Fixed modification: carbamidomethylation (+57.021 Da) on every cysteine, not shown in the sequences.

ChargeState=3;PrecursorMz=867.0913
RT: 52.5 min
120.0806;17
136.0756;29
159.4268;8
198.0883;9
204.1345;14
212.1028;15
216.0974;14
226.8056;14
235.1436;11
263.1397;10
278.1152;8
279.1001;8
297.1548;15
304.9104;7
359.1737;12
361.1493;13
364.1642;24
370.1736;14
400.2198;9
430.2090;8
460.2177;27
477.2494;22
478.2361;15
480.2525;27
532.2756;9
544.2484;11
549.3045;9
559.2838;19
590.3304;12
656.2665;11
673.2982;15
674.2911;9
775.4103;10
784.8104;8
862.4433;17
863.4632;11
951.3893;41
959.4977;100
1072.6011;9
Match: VYNTVPNFANEYDIPSNALLCGK
Estimated confidence: 90%
Modified residues: only the fixed ones; Chemical formula: C116H175N29O37S; Matched intensity: 73%; Bond coverage: 9 of 22; From protein: L-ascorbate oxidase homolog (OLEA9_A048283, A0A8S0UG91); Taxon: Olea europaea; Precursor neutral mass: 2598.252 Da; Order not fixed by the main ion series: V1-Y2, N3-T4, V5-I14, N17-A18, G22-K23
Assignments:
959.4977	y9
136.0756	immonium Y
480.2525	y9²⁺
460.2177	b4-H2O
364.1642	y3
477.2494	y4
559.2838	b5-H2O
120.0806	immonium F
862.4433	y8
212.1028	PN internal
478.2361	b4
673.2982	PNFANE internal
204.1345	y2
216.0974	NT internal
370.1736	PSNA internal
359.1737	b3-H2O
590.3304	y5
235.1436	a2
544.2484	PNFAN internal
775.4103	y7
263.1397	b2
198.0883	NT-H2O internal
430.2090	PNFA internal
279.1001	YD internal
278.1152	YN internal

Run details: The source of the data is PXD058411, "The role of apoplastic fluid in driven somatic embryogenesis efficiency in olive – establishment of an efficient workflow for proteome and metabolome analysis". The sample was taken from Olea europaea subsp. europaea. Experimental condition: strain: cultivar Galega vulgar, embryogenic line; material: conditioned culture medium (secretome). The digestion used trypsin. MS used: Orbitrap Exploris 240.